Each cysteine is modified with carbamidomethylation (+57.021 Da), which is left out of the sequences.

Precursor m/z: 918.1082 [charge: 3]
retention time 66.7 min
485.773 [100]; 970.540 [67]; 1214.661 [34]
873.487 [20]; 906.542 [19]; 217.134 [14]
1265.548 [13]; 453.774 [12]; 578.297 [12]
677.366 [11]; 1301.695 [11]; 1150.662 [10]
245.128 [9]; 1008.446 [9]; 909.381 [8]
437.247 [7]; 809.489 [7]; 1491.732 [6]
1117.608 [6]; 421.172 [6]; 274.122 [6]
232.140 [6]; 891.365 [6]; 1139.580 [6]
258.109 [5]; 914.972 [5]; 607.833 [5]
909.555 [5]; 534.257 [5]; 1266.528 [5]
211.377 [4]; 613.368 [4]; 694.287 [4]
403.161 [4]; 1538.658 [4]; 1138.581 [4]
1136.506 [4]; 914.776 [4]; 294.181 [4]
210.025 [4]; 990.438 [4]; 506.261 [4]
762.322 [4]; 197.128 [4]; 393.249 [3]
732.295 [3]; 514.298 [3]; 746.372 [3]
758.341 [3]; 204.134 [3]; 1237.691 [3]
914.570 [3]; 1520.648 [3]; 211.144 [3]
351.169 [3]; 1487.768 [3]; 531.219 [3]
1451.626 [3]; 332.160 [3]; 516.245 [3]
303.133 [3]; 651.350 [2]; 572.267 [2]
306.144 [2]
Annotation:
204.134 y2 +GK
351.169 y3 +M(ox)
578.297 y6 +GGL
677.366 y7 +V
873.487 y9 +PV
437.247 y9++
970.540 y10 +P
485.773 y10++
1117.608 y11 +F
1214.661 y12 +P
607.833 y12++
1301.695 y13 +S
651.350 y13++
1487.768 y14 +W
306.144 b3 +SAF
421.172 b4 +D
534.257 b5 +L
694.287 b6 +C
909.381 b9 +SGA
1008.446 b10 +V
1136.506 b11 +Q
1265.548 b12 +E
1451.626 b13 +W
1538.658 b14 +S
514.298 y6-CH4SO
613.368 y7-CH4SO
809.489 y9-CH4SO
906.542 y10-CH4SO
453.774 y10-CH4SO++
1150.662 y12-CH4SO
1237.691 y13-CH4SO
403.161 b4-H2O
516.245 b5-H2O
891.365 b9-H2O
990.438 b10-H2O
1520.648 b14-H2O
506.261 a5
197.128 internal PV
217.134 internal PF-CO
245.128 internal PF
258.109 internal QE
274.122 internal LC
294.181 internal PPV
332.160 internal SPF
393.249 internal PPVV
531.219 internal QEWS
First choice: SAFDLCSGAVQEWSPFPPVVGGLM(ox)GK 99%
Theoretical neutral mass: 2751.3037 Da | Mass error: -0.3 ppm | Intensity explained: 87% | Bonds covered: 17 of 25 | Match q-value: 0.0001 | From protein: Ferredoxin component (slr1205, P73355) | Protein positions: 114-139 | Order taken from the database: S1-F3, S7-A9, P18-V19, G21-L23, G25-K26

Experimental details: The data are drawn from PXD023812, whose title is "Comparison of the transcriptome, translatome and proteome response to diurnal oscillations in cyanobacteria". The analysed material came from Synechocystis sp. PCC 6803 substr. GT-I. Sample details: strain: PCC 6803 substrain GT-I; material: cells; medium: BG-11; setting: turbidostat photobioreactor, artificial day-night light regime, 7% CO2. Proteolytic enzyme: trypsin. MS instrument: Q Exactive HF | fragmentation: HCD.